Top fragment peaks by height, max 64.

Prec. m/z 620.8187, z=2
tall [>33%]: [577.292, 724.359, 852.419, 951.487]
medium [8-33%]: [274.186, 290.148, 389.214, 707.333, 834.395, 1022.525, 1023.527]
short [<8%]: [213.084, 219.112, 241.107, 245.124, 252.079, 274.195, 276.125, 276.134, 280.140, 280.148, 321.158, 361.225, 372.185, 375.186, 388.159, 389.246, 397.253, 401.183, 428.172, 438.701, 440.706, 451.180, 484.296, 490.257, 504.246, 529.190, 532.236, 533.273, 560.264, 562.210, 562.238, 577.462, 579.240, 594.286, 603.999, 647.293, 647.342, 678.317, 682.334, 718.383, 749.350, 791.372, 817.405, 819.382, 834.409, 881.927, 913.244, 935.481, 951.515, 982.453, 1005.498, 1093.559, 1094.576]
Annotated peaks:
- 274.186: y2 +VR
- 490.257: y4 +TD
- 577.292: y5 +S
- 724.359: y6 +F
- 951.487: y8 +VQ
- 1022.525: y9 +A
- 1093.559: y10 +A
- 219.112: b2 +FA
- 290.148: b3 +A
- 389.214: b4 +V
- 852.419: b8
- 372.185: y3-NH3
- 560.264: y5-NH3
- 280.148: y5-H2O²⁺
- 707.333: y6-NH3
- 1005.498: y9-NH3
- 834.409: b8-H2O
- 361.225: a4
- 276.134: internal-QF
- 451.180: internal-FSTD
- 1023.527: y9+i
Likeliest peptide: FAAVQFSTDVR
How sure: 99%
Calculated monoisotopic mass: 1239.6248 Da | Matched intensity: 73% | Bond coverage: 9 of 10 | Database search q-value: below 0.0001

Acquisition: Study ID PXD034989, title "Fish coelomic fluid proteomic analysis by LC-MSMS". The peptides result from digestion with trypsin. Acquired on timsTOF Pro.